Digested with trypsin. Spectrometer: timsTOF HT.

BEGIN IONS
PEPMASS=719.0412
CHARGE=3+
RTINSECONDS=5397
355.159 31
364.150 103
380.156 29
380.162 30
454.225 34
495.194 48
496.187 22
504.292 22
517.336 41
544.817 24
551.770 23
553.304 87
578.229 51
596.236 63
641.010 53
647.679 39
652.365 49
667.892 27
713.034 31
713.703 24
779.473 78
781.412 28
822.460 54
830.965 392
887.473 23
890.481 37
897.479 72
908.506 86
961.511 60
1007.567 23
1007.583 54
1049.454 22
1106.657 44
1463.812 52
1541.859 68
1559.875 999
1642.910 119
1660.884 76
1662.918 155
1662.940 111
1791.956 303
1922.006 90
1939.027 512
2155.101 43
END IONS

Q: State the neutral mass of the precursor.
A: The value is 2154.102 Da, the product of (m/z − 1.00728) and 3.

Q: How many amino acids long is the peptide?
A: Number of residues: 18.

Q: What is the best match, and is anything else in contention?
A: SEFMTPEQVVVEYVELKK, probability 99%

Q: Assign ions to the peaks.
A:
355.159,PEQ internal
364.150,b3
380.162,FMT internal
495.194,b4
504.292,y8^2
517.336,y4
544.817,y9-18^2
578.229,b5-18
596.236,b5
652.365,PEQVVV internal
713.034,prec-18^3
779.473,y6
822.460,y14-17^2
830.965,y14^2
887.473,y15-18^2
890.481,y7-18
908.506,y7
961.511,y16-17^2
1007.583,y8
1049.454,b9
1106.657,y9
1541.859,y13-18
1559.875,y13
1642.910,y14-18
1660.884,y14
1791.956,y15
1922.006,y16-17
1939.027,y16
2155.101,prec

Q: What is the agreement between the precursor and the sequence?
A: The calculated m/z comes out at 719.0379, for an error of +4.6 ppm.